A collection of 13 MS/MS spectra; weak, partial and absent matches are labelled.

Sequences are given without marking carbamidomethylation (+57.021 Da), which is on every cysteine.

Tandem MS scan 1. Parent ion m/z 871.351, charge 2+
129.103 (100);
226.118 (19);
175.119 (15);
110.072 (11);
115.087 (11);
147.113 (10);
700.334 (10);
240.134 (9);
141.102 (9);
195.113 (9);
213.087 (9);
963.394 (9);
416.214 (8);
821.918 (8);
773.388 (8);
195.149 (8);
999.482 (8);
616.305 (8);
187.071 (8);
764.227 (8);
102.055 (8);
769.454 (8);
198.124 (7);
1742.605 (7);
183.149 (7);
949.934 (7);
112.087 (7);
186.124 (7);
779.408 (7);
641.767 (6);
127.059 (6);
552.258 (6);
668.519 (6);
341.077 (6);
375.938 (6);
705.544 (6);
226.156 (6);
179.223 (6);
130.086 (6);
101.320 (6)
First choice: unassigned

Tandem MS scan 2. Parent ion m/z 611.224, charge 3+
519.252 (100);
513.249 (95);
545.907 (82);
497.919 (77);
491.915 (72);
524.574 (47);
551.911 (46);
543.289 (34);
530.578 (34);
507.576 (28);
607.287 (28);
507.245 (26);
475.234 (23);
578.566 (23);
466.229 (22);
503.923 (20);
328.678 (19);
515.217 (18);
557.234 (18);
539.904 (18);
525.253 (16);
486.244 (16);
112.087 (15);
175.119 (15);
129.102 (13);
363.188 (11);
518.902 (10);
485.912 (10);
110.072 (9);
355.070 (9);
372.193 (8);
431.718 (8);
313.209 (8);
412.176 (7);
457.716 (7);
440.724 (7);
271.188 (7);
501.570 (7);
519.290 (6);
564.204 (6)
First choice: unknown

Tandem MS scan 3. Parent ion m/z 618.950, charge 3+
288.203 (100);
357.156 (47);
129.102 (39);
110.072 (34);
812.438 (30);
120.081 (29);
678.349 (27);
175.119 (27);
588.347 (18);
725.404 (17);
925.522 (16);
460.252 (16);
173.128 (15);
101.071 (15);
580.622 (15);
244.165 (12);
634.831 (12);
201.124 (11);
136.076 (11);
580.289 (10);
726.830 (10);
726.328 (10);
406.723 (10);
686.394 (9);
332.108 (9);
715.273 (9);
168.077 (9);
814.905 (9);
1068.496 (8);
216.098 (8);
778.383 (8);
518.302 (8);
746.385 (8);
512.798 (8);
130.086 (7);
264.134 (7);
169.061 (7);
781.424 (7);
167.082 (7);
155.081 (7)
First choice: QGS(ph)FSEDVISHKGDLR - 0.95
Intensity explained: 63%
Peak assignments: 175.12 = y1 | 288.20 = y2 | 460.25 = y4 | 588.35 = y5 | 725.40 = y6 | 812.44 = y7 | 406.72 = y7(2+) | 925.52 = y8 | 512.80 = y9(2+) | 634.83 = y11(2+) | 678.35 = y12(2+) | 814.91 = y15-98(2+) | 168.08 = b2-18 | 169.06 = b2-17 | 101.07 = a1 | 173.13 = int(IS-28) | 201.12 = int(IS) | 332.11 = int(SED) | 110.07 = H immonium | 120.08 = F immonium

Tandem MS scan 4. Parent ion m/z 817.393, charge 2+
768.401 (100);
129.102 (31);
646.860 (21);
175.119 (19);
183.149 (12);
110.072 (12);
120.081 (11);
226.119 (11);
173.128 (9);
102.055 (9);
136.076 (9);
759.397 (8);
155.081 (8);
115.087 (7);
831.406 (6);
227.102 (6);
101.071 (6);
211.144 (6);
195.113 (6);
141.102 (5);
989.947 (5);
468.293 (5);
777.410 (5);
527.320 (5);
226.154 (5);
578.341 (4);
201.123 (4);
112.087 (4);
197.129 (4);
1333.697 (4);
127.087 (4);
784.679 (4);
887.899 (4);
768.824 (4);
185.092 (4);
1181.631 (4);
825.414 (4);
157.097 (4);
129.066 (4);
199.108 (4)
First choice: no confident match

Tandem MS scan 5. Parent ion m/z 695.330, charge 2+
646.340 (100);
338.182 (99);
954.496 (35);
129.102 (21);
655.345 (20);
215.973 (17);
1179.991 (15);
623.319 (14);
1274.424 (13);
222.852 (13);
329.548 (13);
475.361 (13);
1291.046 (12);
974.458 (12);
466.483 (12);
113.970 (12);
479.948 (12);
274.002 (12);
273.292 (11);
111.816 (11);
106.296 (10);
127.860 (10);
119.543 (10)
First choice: no confident match

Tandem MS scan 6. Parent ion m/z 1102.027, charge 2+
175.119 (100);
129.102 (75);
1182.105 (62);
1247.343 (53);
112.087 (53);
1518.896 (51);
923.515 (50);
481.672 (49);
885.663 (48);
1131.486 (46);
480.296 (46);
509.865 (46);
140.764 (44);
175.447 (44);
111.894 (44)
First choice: unknown

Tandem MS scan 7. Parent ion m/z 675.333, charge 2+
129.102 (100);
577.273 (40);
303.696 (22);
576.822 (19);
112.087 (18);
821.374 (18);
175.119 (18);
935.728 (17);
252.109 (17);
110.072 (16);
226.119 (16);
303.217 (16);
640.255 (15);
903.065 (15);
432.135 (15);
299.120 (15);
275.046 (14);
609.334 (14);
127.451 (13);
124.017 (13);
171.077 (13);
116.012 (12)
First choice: unknown

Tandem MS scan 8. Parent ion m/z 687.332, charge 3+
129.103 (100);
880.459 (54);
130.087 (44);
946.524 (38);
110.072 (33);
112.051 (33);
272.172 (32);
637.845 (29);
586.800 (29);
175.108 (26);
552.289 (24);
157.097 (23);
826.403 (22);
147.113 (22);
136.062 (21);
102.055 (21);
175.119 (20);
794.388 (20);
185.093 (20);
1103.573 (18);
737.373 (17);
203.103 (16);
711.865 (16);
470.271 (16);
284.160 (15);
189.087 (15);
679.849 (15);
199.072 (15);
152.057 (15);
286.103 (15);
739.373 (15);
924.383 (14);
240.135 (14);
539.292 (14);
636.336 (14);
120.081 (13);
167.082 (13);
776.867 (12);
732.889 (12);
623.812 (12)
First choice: none found

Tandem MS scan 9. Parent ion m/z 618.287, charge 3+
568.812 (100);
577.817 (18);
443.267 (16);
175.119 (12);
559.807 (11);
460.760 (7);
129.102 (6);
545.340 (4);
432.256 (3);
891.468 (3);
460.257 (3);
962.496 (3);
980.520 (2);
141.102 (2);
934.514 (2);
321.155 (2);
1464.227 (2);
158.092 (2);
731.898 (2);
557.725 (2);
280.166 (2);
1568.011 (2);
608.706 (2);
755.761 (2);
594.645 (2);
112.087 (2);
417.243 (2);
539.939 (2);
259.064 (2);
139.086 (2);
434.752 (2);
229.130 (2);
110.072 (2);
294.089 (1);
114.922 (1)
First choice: no confident match

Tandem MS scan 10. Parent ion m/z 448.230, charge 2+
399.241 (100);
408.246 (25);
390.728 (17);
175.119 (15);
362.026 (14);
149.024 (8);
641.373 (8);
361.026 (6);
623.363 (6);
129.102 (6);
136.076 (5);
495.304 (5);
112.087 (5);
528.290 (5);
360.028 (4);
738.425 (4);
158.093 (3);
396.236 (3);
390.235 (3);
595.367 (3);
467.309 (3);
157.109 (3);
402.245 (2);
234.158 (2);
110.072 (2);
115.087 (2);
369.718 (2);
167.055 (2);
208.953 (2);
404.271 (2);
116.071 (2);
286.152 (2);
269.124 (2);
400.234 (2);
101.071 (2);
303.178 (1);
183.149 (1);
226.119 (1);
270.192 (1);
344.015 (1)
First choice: RLGS(ph)VQR - 0.99
Intensity explained: 57%
Peak assignments: 175.12 = y1 | 303.18 = y2 | 402.25 = y3 | 270.19 = b2 | 157.11 = y1-18 | 158.09 = y1-17 | 286.15 = y2-17 | 528.29 = y5-98 | 641.37 = y6-98 | 396.24 = b4-98 | 495.30 = b5-98 | 623.36 = b6-98 | 399.24 = precursor-98(2+) | 101.07 = Q immonium | 112.09 = R-17 immonium

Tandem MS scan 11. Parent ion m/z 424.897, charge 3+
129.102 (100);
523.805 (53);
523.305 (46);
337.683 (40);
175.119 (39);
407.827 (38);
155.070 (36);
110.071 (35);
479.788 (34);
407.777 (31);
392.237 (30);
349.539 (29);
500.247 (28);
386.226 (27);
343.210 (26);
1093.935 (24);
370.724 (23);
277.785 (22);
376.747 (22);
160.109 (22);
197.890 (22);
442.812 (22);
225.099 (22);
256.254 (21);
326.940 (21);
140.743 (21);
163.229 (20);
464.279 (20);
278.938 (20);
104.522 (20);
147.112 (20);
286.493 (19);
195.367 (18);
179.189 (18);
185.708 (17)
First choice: no confident match

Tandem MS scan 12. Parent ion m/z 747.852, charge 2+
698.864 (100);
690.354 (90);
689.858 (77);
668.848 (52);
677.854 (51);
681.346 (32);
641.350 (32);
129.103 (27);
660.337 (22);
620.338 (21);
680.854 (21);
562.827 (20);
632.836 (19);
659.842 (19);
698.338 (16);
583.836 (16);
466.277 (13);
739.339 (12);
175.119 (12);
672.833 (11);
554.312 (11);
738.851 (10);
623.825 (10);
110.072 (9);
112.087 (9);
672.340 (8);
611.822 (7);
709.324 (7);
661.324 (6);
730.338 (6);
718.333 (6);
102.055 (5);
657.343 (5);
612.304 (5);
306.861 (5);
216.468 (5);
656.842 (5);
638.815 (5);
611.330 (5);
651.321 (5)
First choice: no peptide assigned

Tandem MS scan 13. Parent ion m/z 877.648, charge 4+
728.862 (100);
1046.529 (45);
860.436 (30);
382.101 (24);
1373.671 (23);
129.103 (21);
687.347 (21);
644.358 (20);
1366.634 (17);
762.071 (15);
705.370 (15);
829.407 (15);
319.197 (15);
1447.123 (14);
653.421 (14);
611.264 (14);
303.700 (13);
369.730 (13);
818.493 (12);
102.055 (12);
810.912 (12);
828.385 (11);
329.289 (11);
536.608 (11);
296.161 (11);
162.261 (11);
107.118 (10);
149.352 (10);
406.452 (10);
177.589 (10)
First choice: none found

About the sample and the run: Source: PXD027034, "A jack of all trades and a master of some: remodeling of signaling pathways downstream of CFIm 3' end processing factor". The sample comes from Homo sapiens. Recorded on Q Exactive HF.